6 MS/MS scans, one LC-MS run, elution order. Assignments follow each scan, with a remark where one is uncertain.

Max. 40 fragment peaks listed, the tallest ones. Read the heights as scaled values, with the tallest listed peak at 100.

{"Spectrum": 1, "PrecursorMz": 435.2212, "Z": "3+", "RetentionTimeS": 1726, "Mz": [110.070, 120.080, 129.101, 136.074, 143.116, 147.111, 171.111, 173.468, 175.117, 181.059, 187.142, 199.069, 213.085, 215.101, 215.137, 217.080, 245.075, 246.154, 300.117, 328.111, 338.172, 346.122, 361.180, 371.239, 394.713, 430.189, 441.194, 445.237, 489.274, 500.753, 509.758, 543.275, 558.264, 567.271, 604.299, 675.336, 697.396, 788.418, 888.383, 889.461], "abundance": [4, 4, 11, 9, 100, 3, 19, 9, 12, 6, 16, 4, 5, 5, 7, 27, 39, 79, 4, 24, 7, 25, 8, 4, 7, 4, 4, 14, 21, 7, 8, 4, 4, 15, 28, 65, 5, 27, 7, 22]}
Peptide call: AVDETLADKDAR 0.99
Modified residues: none
What each peak is: a_2 at 143.12, b_2 at 171.11, y_1 at 175.12, internal TL-CO at 187.14, internal VD at 215.10, internal TL at 215.14, internal DE-CO at 217.08, internal DE at 245.08, y_2 at 246.15, internal DET-H2O at 328.11, y_6++ at 338.17, internal DET at 346.12, y_3 at 361.18, y_7++ at 394.71, internal ADKD at 430.19, y_8++ at 445.24, y_4 at 489.27, y_9-H2O++ at 500.75, y_9++ at 509.76, y_10-H2O++ at 558.26, y_10++ at 567.27, y_5 at 604.30, y_6 at 675.34, y_7 at 788.42, y_8 at 889.46

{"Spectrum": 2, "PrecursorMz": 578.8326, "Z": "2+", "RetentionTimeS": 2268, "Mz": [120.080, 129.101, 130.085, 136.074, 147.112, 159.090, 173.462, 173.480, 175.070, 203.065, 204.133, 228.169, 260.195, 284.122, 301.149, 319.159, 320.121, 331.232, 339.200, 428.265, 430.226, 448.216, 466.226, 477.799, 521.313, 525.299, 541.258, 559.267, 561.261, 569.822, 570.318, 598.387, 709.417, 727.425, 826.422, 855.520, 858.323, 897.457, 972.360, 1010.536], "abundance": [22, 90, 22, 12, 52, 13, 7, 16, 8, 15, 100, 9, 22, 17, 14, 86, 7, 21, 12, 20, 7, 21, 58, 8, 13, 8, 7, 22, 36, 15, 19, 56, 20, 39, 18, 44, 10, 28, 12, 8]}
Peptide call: DSVKEPAVALK 0.99
Modified residues: none
Protein: Collagen alpha-3(VI) chain-like protein (ROHU_018803, A0A498NB91)
What each peak is: y_1-H2O at 129.10, y_1-NH3 at 130.09, y_1 at 147.11, a_2 at 175.07, b_2 at 203.07, internal VK at 228.17, y_2 at 260.20, b_3-H2O at 284.12, y_3 at 331.23, internal PAVA at 339.20, y_8++ at 428.27, b_4 at 430.23, y_9++ at 477.80, y_10++ at 521.31, b_5-H2O at 541.26, b_5 at 559.27, prec-H2O++ at 569.82, prec-NH3++ at 570.32, y_6 at 598.39, y_7-H2O at 709.42, y_7 at 727.43, b_8 at 826.42, y_8 at 855.52, b_9 at 897.46, b_10 at 1010.54

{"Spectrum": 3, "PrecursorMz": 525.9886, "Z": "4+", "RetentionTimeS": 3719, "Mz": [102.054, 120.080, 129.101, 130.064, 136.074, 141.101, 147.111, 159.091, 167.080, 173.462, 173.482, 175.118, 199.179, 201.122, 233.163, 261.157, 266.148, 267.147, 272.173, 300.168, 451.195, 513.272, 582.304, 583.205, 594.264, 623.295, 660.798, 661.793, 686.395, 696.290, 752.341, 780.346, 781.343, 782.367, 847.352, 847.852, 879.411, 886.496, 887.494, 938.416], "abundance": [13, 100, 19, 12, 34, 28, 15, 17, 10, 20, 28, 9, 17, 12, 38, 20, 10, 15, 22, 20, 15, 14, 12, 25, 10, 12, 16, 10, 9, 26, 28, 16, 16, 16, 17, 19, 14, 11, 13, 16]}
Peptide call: LFFDEEGFADHKVDC[Carbamidomethyl]GSK 0.90
Modified residues: carbamidomethylation on C15
What each peak is: immonium E at 102.05, immonium F at 120.08, y_1-H2O at 129.10, y_1 at 147.11, a_2 at 233.16, b_2 at 261.16, y_4 at 451.20, y_12++ at 660.80, y_15++ at 847.35, y_15++ iso1 at 847.85

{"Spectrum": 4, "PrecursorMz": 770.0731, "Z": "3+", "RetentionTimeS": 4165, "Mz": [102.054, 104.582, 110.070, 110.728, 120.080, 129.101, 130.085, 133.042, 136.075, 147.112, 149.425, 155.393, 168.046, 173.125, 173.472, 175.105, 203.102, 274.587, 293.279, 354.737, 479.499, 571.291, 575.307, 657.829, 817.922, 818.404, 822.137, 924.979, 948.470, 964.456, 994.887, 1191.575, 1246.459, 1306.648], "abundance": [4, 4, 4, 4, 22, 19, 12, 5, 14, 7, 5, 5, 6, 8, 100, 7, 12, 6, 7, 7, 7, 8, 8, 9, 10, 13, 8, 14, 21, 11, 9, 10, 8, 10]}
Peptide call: TTGSLTITNISTEHTGLTGLYK 0.60 or none of these 0.40
What each peak is: immonium E at 102.05, immonium H at 110.07, y_1-H2O at 129.10, y_1-NH3 at 130.09, immonium Y at 136.08, y_1 at 147.11, a_2 at 175.11, b_2 at 203.10, y_15++ at 817.92, y_17++ at 924.98, y_12 at 1306.65

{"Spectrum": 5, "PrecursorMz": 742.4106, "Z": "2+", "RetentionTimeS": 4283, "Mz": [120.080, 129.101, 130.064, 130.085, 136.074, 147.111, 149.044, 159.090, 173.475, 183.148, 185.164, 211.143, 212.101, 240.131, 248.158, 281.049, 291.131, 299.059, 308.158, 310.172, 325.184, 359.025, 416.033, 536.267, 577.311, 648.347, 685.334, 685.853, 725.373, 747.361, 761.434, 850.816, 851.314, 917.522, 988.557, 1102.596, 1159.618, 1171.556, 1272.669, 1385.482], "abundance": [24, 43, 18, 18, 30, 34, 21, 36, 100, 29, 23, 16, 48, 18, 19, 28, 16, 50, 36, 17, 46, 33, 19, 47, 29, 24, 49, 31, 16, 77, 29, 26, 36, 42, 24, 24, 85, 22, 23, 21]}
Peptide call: NPLGNAGVLASEITK 0.99
Modified residues: none
What each peak is: y_1-H2O at 129.10, y_1-NH3 at 130.09, y_1 at 147.11, b_2 at 212.10, y_2 at 248.16, b_3-NH3 at 308.16, b_3 at 325.18, y_5 at 577.31, y_6 at 648.35, y_7 at 761.43, y_9 at 917.52, y_10 at 988.56, y_11 at 1102.60, y_12 at 1159.62

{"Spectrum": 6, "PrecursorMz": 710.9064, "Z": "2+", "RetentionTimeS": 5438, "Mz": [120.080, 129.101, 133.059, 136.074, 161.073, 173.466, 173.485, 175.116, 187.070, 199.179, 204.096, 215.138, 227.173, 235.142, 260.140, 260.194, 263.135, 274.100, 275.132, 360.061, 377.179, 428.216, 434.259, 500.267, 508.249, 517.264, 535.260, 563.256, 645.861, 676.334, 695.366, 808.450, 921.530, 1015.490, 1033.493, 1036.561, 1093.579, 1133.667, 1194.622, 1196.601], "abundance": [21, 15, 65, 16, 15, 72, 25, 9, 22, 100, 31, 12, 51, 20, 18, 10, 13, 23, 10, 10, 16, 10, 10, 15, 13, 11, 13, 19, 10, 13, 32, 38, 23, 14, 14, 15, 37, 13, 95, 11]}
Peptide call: LLTGDLLNFSSLK 0.99
Modified residues: none
Protein: Glutathione peroxidase 1 (H4Q32_023255, A0ABQ8M857)
What each peak is: immonium F at 120.08, y_1-H2O at 129.10, a_2 at 199.18, internal LT at 215.14, b_2 at 227.17, y_2 at 260.19, internal TGD at 274.10, y_4 at 434.26, b_5 at 500.27, y_6 at 695.37, y_7 at 808.45, y_8 at 921.53, y_9 at 1036.56, y_10 at 1093.58, y_11 at 1194.62

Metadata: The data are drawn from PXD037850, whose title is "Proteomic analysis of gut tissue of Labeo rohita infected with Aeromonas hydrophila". Material from Labeo rohita was analysed. Experimental condition: material: intestine tissue; treatment: vehicle (PBS injection); time: 48 hours post infection. Proteins were subjected to digestion with trypsin. The spectra come from Orbitrap Fusion, and fragmentation was by HCD.